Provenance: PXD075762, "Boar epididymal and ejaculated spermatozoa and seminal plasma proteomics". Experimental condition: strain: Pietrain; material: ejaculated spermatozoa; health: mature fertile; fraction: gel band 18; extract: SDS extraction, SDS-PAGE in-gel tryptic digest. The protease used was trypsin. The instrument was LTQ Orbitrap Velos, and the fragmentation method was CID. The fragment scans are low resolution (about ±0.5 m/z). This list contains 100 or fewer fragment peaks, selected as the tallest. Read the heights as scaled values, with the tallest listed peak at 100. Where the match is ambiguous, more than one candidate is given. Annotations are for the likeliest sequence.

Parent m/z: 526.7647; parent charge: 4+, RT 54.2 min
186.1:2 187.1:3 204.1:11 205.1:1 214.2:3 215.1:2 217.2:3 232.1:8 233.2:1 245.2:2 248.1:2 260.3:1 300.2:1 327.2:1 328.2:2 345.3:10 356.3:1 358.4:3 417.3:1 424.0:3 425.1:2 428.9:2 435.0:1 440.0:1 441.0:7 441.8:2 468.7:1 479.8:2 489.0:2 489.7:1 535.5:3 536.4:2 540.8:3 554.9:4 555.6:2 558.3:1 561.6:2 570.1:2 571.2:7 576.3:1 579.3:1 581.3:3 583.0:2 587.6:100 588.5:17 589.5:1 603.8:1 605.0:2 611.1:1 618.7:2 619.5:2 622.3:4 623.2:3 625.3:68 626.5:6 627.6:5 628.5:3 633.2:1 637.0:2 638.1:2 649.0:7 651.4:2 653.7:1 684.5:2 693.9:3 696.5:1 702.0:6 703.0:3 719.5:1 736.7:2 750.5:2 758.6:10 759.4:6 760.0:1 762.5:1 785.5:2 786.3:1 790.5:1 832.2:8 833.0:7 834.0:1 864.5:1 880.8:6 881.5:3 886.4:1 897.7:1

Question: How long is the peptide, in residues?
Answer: The peptide is 17 residues long.

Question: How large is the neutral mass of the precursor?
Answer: The value is 2103.030 Da, the product of (m/z − 1.00728) and 4.

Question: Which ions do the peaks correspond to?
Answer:
| m/z | ion |
|---|---|
| 204.1 | a2 |
| 214.2 | b2-H2O |
| 232.1 | b2 |
| 345.3 | b3 |
| 587.6 | y14^3 |
| 622.3 | y5 |
| 625.3 | y15^3 |
| 702.0 | y11^2 |
| 758.6 | y12^2 |
| 785.5 | y6 |
| 786.3 | y6 iso1 |
| 832.2 | y13^2 |

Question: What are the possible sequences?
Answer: C[Carbamidomethyl]ALPFIFRGKEYDSC[Carbamidomethyl]IK, 99%

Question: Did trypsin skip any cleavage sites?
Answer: 2, C-terminal to R8 and K10.

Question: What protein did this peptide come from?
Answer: Seminal plasma protein pB1 (P80964), residues 89 to 105; number of other genes with the same peptide: 1.